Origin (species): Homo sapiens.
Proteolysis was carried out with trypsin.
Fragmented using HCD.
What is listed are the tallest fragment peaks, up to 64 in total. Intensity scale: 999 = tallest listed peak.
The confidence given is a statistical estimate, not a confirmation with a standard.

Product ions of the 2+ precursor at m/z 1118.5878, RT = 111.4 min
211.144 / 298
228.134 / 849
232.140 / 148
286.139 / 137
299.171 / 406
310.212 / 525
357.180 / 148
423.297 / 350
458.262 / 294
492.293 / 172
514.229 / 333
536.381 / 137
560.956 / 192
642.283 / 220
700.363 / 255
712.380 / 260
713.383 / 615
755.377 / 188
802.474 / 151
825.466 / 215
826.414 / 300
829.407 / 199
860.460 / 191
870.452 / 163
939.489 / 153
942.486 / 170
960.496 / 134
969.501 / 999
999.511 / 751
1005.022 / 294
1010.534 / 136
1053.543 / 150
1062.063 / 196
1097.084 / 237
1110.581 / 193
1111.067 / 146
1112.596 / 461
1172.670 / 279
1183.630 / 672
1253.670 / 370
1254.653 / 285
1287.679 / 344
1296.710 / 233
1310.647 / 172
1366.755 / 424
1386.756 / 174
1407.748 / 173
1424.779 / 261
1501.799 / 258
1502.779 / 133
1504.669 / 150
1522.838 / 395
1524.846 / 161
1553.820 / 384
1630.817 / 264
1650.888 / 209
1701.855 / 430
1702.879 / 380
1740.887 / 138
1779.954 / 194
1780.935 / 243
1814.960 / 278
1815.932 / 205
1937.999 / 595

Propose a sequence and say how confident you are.
[Carbamyl]-ALAPTWEQLALGLEHSETVK - 99%

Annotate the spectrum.
700.36 -> y6 | 829.41 -> y7 | 942.49 -> y8 | 999.51 -> y9 | 1112.60 -> y10 | 1183.63 -> y11 | 1296.71 -> y12 | 1424.78 -> y13 | 1553.82 -> y14 | 870.45 -> y15++ | 1938.00 -> y17 | 969.50 -> y17++ | 1005.02 -> y18++ | 228.13 -> b2 | 299.17 -> b3 | 1053.54 -> b9 | 458.26 -> y4-H2O | 960.50 -> y17-H2O++ | 514.23 -> internal-PTWE | 755.38 -> internal-PTWEQL

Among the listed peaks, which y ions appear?
y6, y7, y8, y9, y10, y11, y12, y13, y14, y15, y17 and y18.